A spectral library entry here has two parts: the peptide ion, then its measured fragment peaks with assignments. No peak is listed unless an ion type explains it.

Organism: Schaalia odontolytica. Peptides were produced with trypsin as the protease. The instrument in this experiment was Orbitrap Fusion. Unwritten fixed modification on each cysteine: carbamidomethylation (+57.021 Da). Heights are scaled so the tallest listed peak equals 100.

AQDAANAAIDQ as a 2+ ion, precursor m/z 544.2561
130.050:25 "y(1)-NH3+"
147.076:54 "y(1)+"
183.076:7 "b(2)-NH3+"
186.086:6 "internal AN"
200.103:22 "b(2)+"
201.123:6 "internal ID-CO"
229.118:8 "internal ID"
244.092:22 "y(2)-H2O+"
245.076:26 "y(2)-NH3+"
257.124:13 "internal AAN"
258.107:5 "internal DAA"
262.103:100 "y(2)+"
300.155:5 "internal AID"
315.129:14 "b(3)+"
328.161:12 "internal AANA"
369.139:4 "b(4)-NH3+"
375.187:8 "y(3)+"
386.166:11 "b(4)+"
457.204:7 "b(5)+"
554.220:23 "b(6)-NH3+"
571.247:11 "b(6)+"
624.274:6 "b(7)-H2O+"
625.257:22 "b(7)-NH3+"
642.284:35 "b(7)+"
696.295:32 "b(8)-NH3+"
713.318:25 "b(8)+"
Estimated confidence: secure

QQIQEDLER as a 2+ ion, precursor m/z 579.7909
175.119:12 "y(1)+"
239.113:12 "b(2)-H2O+"
240.097:20 "b(2)-NH3+"
257.124:7 "b(2)+"
352.197:5 "b(3)-H2O+"
353.181:9 "b(3)-NH3+"
417.245:21 "y(3)+"
532.272:25 "y(4)+"
643.302:7 "y(5)-H2O+"
661.315:45 "y(5)+"
724.327:11 "b(6)-H2O+"
771.360:15 "y(6)-H2O+"
772.348:36 "y(6)-NH3+"
789.373:95 "y(6)+"
902.456:100 "y(7)+"
966.449:7 "b(8)-H2O+"
1030.511:5 "y(8)+"
Estimated confidence: secure

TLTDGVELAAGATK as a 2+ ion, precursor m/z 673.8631
129.102:3 "y(1)-H2O+"
187.144:53 "a(2)+"
201.124:4 "internal VE-CO"
215.139:20 "b(2)+"
217.082:4 "internal TD"
229.119:4 "internal VE"
243.133:3 "internal EL"
248.160:4 "y(2)+"
274.103:4 "internal TDG"
286.140:4 "internal GVE"
301.150:4 "internal AGAT"
330.167:9 "internal LTD"
373.172:3 "internal TDGV"
376.218:10 "y(4)+"
447.256:12 "y(5)+"
518.293:15 "y(6)+"
569.293:6 "b(6)-H2O+"
631.376:23 "y(7)+"
742.404:4 "y(8)-H2O+"
760.419:49 "y(8)+"
859.489:14 "y(9)+"
916.509:27 "y(10)+"
1031.533:42 "y(11)+"
1114.570:6 "y(12)-H2O+"
1132.583:100 "y(12)+"
Estimated confidence: secure